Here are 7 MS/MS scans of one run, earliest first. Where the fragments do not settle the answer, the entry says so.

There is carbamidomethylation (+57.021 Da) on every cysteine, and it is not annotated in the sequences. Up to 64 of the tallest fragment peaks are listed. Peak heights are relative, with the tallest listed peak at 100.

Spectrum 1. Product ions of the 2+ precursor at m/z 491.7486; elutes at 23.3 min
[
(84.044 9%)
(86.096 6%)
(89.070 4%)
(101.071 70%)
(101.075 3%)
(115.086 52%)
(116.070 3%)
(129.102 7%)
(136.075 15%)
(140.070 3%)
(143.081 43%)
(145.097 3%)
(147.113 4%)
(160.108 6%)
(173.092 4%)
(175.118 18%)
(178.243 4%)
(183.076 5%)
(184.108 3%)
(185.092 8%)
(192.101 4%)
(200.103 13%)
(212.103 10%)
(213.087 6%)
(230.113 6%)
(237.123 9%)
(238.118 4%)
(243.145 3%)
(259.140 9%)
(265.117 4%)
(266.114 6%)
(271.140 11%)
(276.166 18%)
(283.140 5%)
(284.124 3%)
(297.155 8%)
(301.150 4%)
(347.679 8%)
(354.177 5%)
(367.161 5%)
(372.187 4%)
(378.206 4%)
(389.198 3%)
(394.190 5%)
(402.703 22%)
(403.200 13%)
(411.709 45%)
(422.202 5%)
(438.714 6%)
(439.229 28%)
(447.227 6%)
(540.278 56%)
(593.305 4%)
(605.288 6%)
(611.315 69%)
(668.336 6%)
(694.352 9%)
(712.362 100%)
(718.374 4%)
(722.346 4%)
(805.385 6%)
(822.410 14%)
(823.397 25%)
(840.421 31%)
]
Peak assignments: 175.118 is y1 +R, 276.166 is y2 +T, 439.229 is y3 +Y, 540.278 is y4 +T, 611.315 is y5 +A, 712.362 is y6 +T, 840.421 is y7 +Q, 143.081 is b2 +AA, 271.140 is b3 +Q, 372.187 is b4 +T, 259.140 is y2-NH3, 422.202 is y3-NH3, 593.305 is y5-H2O, 297.155 is y5-H2O(2+), 694.352 is y6-H2O, 347.679 is y6-H2O(2+), 822.410 is y7-H2O, 823.397 is y7-NH3, 411.709 is y7-H2O(2+), 447.227 is y8-H2O(2+), 354.177 is b4-H2O, 115.086 is a2, 243.145 is a3, 145.097 is internal TA-CO, 173.092 is internal TA, 200.103 is internal AQ, 212.103 is internal QT-H2O, 230.113 is internal QT, 237.123 is internal TY-CO, 265.117 is internal TY, 283.140 is internal AQT-H2O, 301.150 is internal AQT, 84.044 is imm. Q-NH3, 101.071 is imm. Q, 136.075 is imm. Y
Likeliest peptide: AAQTATYTR, fairly confident, 90%
Theoretical neutral mass: 981.4880 Da
Error: -5.4 ppm
Backbone bonds with an ion: 7 of 8
Specificity: one end was not made by the enzyme

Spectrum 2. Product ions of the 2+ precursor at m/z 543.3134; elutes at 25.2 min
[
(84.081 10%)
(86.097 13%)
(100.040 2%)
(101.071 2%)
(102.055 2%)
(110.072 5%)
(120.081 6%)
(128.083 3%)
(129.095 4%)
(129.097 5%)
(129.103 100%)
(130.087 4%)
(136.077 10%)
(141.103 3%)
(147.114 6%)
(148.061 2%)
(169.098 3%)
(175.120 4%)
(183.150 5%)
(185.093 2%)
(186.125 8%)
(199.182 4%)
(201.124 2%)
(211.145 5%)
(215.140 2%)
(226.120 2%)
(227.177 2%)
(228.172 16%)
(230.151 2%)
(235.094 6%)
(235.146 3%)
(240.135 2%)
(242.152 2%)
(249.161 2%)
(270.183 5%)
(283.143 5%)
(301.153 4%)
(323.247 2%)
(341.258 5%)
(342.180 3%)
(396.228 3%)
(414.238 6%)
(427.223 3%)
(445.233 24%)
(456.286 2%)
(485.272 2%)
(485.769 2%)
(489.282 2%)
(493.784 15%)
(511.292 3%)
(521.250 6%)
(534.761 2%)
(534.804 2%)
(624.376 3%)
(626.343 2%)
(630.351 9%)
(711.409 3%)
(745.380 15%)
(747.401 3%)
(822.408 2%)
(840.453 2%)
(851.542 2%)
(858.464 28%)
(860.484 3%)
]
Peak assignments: 148.061 is y1 +E, 235.094 is y2 +S, 445.233 is y4 +PL, 630.351 is y6 +GK, 745.380 is y7 +D, 858.464 is y8 +I, 493.784 is y9(2+) +K, 228.172 is b2 +VK, 341.258 is b3 +I, 456.286 is b4 +D, 851.542 is b8, 427.223 is y4-H2O, 840.453 is y8-H2O, 485.272 is y9-NH3(2+), 211.145 is b2-NH3, 323.247 is b3-H2O, 624.376 is b6-NH3, 534.804 is parent-NH3(2+), 301.153 is internal DGK, 414.238 is internal KIDG, 84.081 is imm. K-NH3, 86.097 is imm. L/I, 102.055 is imm. E, 485.769 is y9-NH3(2+) M+1
Likeliest peptide: VKIDGKPLSE, confident, 99%
Theoretical neutral mass: 1084.6128 Da
Error: -0.5 ppm
Backbone bonds with an ion: 7 of 9
Specificity: one end was not made by the enzyme

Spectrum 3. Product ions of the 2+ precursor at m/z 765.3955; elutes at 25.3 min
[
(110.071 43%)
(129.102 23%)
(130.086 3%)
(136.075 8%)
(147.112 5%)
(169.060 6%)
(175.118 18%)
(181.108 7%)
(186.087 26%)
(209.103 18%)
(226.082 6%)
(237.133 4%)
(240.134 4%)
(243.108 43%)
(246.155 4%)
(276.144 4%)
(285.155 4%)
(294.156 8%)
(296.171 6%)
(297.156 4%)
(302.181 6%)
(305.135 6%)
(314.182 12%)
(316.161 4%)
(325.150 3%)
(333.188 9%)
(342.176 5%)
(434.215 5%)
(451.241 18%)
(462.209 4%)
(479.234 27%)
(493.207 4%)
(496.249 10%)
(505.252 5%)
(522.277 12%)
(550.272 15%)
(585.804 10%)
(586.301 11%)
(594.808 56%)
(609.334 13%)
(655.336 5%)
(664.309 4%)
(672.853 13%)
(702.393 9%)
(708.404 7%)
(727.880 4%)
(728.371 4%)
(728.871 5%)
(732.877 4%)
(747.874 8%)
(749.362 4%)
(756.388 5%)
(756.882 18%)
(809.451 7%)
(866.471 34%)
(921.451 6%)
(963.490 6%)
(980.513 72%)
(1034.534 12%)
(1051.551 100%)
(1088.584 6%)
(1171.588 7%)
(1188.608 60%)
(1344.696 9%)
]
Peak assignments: 175.118 is y1 +R, 246.155 is y2 +A, 333.188 is y3 +S, 496.249 is y4 +Y, 609.334 is y5 +L, 708.404 is y6 +V, 809.451 is y7 +T, 866.471 is y8 +G, 980.513 is y9 +N, 1051.551 is y10 +A, 1188.608 is y11 +H, 594.808 is y11(2+), 1344.696 is y13 +GV, 672.853 is y13(2+), 186.087 is b2 +GQ, 243.108 is b3 +G, 342.176 is b4 +V, 479.234 is b5 +H, 550.272 is b6 +A, 664.309 is b7 +N, 921.451 is b10 +GTV, 1034.534 is b11 +L, 316.161 is y3-NH3, 963.490 is y9-NH3, 1171.588 is y11-NH3, 585.804 is y11-H2O(2+), 586.301 is y11-NH3(2+), 727.880 is y14-H2O(2+), 728.371 is y14-NH3(2+), 169.060 is b2-NH3, 226.082 is b3-NH3, 325.150 is b4-NH3, 462.209 is b5-NH3, 314.182 is a4, 451.241 is a5, 522.277 is a6, 756.388 is parent-H2O(2+), 756.882 is parent-NH3(2+), 181.108 is internal HA-CO, 209.103 is internal HA, 237.133 is internal VH, 285.155 is internal QGV, 294.156 is internal GVH, 110.071 is imm. H, 136.075 is imm. Y, 728.871 is y14-NH3(2+) M+1
Likeliest peptide: GQGVHANGTVLYSAR, confident, 99%
Theoretical neutral mass: 1528.7746 Da
Error: +1.2 ppm
Backbone bonds with an ion: 13 of 14
Protein: DNA-directed RNA polymerase (rpoB, K4LMZ7)
Protein positions: 144-158
Specificity: one end was not made by the enzyme

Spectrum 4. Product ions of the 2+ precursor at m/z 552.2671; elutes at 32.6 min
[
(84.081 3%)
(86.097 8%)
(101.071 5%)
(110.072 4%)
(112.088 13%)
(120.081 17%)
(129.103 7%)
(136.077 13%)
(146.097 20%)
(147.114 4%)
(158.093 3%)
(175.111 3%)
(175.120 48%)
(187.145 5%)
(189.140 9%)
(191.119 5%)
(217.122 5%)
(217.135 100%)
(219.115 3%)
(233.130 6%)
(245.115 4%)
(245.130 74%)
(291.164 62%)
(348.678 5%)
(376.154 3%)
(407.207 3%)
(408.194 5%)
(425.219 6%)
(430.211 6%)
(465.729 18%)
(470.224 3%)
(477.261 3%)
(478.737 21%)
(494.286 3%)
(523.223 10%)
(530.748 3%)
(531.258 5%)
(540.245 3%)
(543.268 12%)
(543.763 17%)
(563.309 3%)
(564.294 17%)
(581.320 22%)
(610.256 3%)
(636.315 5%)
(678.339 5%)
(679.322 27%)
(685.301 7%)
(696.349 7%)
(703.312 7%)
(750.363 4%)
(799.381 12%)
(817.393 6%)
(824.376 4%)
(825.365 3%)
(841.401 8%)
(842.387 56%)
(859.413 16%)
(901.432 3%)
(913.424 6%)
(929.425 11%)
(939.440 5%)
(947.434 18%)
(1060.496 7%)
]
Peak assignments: 175.120 is y1 +R, 494.286 is y3 +YR, 581.320 is y4 +S, 291.164 is y4(2+), 696.349 is y5 +D, 348.678 is y5(2+), 859.413 is y6 +Y, 430.211 is y6(2+), 465.729 is y7(2+) +A, 245.130 is b2 +(+26.02)-FA, 408.194 is b3 +Y, 523.223 is b4 +D, 610.256 is b5 +S, 929.425 is b7 +YR, 158.093 is y1-NH3, 477.261 is y3-NH3, 563.309 is y4-H2O, 564.294 is y4-NH3, 678.339 is y5-H2O, 679.322 is y5-NH3, 841.401 is y6-H2O, 842.387 is y6-NH3, 913.424 is y7-NH3, 146.097 is a1, 217.135 is a2, 901.432 is a7, 543.268 is parent-H2O(2+), 543.763 is parent-NH3(2+), 407.207 is internal SYR, 112.088 is imm. R-NH3, 120.081 is imm. F, 136.077 is imm. Y
Likeliest peptide: (+26.02)-FAYDSYRR, fairly confident, 85%
Theoretical neutral mass: 1102.5196 Da
Error: +0.0 ppm
Backbone bonds with an ion: 6 of 7

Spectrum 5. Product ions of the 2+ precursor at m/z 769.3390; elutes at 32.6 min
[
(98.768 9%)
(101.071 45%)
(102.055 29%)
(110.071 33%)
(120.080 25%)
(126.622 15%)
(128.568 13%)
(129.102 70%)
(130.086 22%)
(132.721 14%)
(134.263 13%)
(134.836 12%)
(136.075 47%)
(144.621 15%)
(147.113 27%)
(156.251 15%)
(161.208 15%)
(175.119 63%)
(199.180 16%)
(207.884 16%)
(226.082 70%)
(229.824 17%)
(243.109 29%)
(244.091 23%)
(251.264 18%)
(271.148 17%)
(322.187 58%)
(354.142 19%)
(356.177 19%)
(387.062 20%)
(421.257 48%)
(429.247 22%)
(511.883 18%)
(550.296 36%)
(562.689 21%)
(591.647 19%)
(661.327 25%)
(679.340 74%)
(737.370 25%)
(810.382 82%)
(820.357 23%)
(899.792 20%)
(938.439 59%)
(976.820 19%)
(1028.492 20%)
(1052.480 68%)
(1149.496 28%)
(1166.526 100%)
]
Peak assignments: 175.119 is y1 +R, 322.187 is y2 +F, 421.257 is y3 +V, 550.296 is y4 +E, 679.340 is y5 +E, 810.382 is y6 +M, 938.439 is y7 +Q, 1052.480 is y8 +N, 1166.526 is y9 +N, 244.091 is b2 +EN, 661.327 is y5-H2O, 1149.496 is y9-NH3, 226.082 is b2-H2O, 354.142 is b3-H2O, 102.055 is a1, 243.109 is internal NQ, 101.071 is imm. Q, 120.080 is imm. F
Likeliest peptide: ENQNNQMEEVFR, confident, 99%
Theoretical neutral mass: 1536.6627 Da
Error: +0.5 ppm
Backbone bonds with an ion: 10 of 11
Specificity: one end was not made by the enzyme

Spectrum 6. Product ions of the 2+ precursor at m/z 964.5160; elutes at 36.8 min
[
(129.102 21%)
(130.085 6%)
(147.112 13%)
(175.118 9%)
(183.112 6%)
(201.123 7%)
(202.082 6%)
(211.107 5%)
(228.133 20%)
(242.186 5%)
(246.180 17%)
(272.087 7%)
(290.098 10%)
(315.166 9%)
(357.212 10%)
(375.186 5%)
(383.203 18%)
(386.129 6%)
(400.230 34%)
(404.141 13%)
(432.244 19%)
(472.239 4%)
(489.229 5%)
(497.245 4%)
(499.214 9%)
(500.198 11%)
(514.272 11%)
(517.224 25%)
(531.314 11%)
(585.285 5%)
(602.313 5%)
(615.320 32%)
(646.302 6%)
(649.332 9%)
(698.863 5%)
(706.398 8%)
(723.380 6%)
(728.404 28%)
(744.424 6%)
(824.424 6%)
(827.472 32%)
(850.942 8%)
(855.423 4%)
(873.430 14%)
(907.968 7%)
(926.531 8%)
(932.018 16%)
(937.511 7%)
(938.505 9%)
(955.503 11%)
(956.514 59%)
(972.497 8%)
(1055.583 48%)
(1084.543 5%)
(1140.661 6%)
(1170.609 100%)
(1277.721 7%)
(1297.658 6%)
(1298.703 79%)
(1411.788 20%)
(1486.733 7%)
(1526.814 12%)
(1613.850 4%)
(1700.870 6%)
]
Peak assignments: nothing assigned
Likeliest peptide: unassigned

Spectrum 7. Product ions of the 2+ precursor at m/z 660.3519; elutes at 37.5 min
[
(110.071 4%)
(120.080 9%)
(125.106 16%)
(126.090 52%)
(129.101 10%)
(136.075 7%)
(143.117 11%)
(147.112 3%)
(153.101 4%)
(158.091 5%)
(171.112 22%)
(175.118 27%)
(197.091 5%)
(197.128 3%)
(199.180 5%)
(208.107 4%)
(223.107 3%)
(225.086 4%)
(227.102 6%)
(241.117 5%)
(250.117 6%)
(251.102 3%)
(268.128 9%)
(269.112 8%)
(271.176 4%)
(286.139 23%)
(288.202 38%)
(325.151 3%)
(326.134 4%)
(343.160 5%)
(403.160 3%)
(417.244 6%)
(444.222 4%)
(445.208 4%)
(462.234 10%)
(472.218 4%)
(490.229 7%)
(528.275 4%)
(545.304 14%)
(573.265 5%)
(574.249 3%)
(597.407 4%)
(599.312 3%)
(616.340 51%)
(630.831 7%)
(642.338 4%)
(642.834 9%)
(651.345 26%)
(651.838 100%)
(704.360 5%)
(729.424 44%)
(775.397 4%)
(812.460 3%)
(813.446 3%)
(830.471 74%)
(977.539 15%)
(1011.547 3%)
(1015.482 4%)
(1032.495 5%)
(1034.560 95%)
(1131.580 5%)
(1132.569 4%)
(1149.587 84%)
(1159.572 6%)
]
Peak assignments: 175.118 is y1 +R, 288.202 is y2 +I, 417.244 is y3 +E, 545.304 is y4 +Q, 616.340 is y5 +A, 729.424 is y6 +L, 830.471 is y7 +T, 977.539 is y8 +F, 1034.560 is y9 +G, 1149.587 is y10 +D, 171.112 is b1 +(+42.01)-K, 286.139 is b2 +D, 343.160 is b3 +G, 490.229 is b4 +F, 704.360 is b6 +TL, 775.397 is b7 +A, 1032.495 is b9 +QE, 158.091 is y1-NH3, 271.176 is y2-NH3, 528.275 is y4-NH3, 599.312 is y5-NH3, 812.460 is y7-H2O, 813.446 is y7-NH3, 1131.580 is y10-H2O, 1132.569 is y10-NH3, 268.128 is b2-H2O, 269.112 is b2-NH3, 325.151 is b3-H2O, 326.134 is b3-NH3, 472.218 is b4-H2O, 573.265 is b5-H2O, 574.249 is b5-NH3, 143.117 is a1, 462.234 is a4, 651.345 is parent-H2O(2+), 651.838 is parent-NH3(2+), 120.080 is imm. F
Likeliest peptide: (+42.01)-KDGFTLAQEIR, fairly confident, 90%
Theoretical neutral mass: 1318.6881 Da
Error: +0.9 ppm
Backbone bonds with an ion: 10 of 10

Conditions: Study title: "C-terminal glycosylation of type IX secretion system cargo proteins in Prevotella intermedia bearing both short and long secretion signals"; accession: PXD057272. Taxon: Prevotella intermedia ATCC 25611 = DSM 20706. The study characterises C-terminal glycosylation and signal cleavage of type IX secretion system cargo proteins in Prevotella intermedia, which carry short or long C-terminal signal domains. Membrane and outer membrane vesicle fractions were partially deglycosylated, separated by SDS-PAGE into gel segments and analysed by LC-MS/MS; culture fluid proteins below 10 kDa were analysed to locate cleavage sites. The sample: strain: ATCC 25611; medium: brain-heart infusion and tryptic soy broth with hemin, vitamin K and cysteine; time: 24 h growth. Digestion was done with trypsin. Mass spectrometer: Orbitrap Fusion Lumos.